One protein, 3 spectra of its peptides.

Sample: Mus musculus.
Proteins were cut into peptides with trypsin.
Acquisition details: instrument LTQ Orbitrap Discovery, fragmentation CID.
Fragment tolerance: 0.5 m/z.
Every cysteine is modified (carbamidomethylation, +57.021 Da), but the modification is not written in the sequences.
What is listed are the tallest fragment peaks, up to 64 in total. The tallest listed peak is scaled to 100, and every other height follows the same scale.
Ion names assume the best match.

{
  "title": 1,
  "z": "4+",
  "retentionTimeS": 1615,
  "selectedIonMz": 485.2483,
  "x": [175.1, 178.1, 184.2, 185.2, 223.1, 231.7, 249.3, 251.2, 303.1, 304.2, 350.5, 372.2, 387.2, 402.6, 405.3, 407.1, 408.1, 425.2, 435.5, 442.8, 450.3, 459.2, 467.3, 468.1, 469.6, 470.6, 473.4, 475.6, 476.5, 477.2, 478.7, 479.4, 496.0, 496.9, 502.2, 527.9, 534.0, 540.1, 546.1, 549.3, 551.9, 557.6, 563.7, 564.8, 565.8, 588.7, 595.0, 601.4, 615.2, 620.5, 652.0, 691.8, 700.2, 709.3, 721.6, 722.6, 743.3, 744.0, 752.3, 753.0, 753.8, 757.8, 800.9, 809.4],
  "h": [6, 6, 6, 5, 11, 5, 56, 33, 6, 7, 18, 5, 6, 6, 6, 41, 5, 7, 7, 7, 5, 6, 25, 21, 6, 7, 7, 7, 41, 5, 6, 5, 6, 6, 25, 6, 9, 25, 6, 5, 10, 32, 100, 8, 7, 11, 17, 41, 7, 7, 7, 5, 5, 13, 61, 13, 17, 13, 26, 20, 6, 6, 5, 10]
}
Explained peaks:
y1 175.1
a2 223.1
y4^2 249.3
b2 251.2
y2 303.1
b3-18 304.2
y6^2 350.5
y13^3 502.2
y15^3 563.7
b16^3 588.7
y10^2 595.0
y16^3 601.4
b11^2 620.5
y11^2 652.0
y12^2 709.3
b13^2 721.6
y13-18^2 743.3
y13^2 752.3
y14^2 or b15-18^2 809.4
Candidate: HLALSNNFRGESDGHKR
ID confidence: secure, 99%

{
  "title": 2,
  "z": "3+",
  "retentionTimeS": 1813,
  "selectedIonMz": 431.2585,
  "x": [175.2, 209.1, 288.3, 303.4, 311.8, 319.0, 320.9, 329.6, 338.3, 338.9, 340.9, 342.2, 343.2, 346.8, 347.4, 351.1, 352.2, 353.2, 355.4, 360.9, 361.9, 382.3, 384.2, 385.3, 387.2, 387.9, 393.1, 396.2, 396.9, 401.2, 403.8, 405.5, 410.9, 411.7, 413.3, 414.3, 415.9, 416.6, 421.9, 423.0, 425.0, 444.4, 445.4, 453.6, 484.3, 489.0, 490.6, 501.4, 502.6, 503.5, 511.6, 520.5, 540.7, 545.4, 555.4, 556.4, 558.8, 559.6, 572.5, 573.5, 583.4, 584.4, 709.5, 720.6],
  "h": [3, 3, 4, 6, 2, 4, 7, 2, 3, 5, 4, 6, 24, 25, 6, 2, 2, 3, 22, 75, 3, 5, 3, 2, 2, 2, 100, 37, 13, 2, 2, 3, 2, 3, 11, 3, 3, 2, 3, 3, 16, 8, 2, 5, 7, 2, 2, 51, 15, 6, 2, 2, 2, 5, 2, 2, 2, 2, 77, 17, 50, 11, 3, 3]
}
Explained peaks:
y1 175.2
y2 288.3
y7^2 355.4
b6^2 360.9
y11^3 393.1
b7^2 396.2
b8^2 425.0
y4 444.4
y4 13C 445.4
y5 501.4
y5 13C 502.6
y6 572.5
y6 13C 573.5
b5 583.4
b5 13C 584.4
y7 709.5
b6 720.6
Candidate: DRIVVHAGGVIR
ID confidence: secure, 99%

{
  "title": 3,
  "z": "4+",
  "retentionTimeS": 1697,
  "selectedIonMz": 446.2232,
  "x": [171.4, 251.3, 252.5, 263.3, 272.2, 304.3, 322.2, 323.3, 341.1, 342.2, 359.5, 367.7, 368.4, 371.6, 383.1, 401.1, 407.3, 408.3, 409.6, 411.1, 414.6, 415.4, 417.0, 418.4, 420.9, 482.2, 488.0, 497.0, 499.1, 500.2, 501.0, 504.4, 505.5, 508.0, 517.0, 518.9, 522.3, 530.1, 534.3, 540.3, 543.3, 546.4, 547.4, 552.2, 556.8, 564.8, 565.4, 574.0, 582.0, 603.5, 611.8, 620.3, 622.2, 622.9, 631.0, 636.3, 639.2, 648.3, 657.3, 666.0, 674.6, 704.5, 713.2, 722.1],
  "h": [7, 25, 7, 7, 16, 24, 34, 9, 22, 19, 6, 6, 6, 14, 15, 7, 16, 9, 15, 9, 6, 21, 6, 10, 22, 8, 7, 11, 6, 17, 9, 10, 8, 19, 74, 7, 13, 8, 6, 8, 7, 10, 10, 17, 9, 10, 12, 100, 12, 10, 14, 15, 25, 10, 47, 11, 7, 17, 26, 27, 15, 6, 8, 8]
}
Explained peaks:
b2 251.3
b3-18 304.3
b3 322.2
y3 341.1
y9^2 517.0
b5 522.3
y5 543.3
y10^2 574.0
b11^2 620.3
y11^2 631.0
b6 636.3
y12^2 674.6
Candidate: HLALSNNFRGESDGHK
ID confidence: secure, 99%

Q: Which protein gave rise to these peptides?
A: Titin (Ttn, A2ASS6).